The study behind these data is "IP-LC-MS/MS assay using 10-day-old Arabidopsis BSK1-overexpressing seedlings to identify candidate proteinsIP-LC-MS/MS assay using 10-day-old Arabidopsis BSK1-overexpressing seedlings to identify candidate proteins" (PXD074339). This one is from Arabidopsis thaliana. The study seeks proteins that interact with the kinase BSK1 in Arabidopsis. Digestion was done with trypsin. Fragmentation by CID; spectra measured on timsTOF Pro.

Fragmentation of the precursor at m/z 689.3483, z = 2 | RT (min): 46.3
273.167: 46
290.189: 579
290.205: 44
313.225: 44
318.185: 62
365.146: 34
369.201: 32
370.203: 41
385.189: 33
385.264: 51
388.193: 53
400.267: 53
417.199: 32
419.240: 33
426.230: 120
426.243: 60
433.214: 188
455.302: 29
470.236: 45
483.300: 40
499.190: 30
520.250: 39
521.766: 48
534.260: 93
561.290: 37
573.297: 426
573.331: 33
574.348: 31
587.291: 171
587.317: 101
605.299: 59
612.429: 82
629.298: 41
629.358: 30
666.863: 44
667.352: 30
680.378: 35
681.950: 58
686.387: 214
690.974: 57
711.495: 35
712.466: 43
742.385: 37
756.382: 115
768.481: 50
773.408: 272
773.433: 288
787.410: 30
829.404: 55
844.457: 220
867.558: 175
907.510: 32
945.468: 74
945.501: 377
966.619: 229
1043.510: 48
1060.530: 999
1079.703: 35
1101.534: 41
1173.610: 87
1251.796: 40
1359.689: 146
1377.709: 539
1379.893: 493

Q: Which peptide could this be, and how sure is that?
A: [Carbamidomethyl]-FIDTASIFGHGR (prob. 85%); else other (prob. 15%)

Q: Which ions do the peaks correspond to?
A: y3 at 369.20 | y4 at 426.23 | y5 at 573.30 | y6 at 686.39 | y7 at 773.41 | y8 at 844.46 | y9 at 945.50 | y10 at 1060.53 | y11 at 1173.61 | y11 2+ at 587.32 | b2 at 318.19 | b3 at 433.21 | b4 at 534.26 | b5 at 605.30 | y7-NH3 at 756.38 | y10-NH3 at 1043.51 | y10-H2O 2+ at 521.77 | b5-H2O at 587.29 | b7-H2O at 787.41 | a2 at 290.19 | parent at 1377.71

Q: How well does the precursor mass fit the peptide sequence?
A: Theory gives m/z 689.3491; the error is then -1.2 ppm.